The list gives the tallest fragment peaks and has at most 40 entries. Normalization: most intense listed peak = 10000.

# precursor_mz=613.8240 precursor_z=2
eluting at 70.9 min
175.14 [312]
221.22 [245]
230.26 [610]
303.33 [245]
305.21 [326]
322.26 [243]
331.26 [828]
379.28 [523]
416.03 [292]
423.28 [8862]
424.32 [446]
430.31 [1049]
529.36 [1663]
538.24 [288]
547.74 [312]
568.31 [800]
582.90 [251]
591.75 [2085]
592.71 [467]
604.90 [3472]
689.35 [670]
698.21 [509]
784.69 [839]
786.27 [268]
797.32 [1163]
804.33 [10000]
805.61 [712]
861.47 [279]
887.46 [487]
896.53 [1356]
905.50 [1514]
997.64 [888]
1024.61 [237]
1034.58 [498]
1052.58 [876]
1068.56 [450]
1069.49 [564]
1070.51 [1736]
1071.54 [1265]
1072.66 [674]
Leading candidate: [TMT6plex]-TVVC[Carbamidomethyl]DTFR [99%]
Elemental formula: C50[13C]4H88N13[15N]O16S | Precursor mass error: +0.5 ppm | Matched intensity: 73% | Protein: Glia maturation factor beta (PAPYR_7412, A0ABQ8UG72) | Location: 108-115
Labelled peaks: 804.33 [b5], 423.28 [y3], 604.90 [precursor-H2O++], 529.36 [b3], 905.50 [b6], 896.53 [y7], 797.32 [y6], 430.31 [b2], 1052.58 [b7], 331.26 [b1], 689.35 [b4], 698.21 [y5], 1034.58 [b7-H2O], 887.46 [b6-H2O], 424.32 [y3 M+1], 305.21 [y2-NH3], 175.14 [y1], 538.24 [y4], 303.33 [a1], 322.26 [y2], 1024.61 [a7]

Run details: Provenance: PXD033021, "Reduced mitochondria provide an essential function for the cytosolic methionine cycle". The sample was taken from Paratrimastix pyriformis. Digestion: trypsin. The fragmentation method was CID, and the measurements were made on Orbitrap Fusion. Fragment tolerance: 0.5 m/z.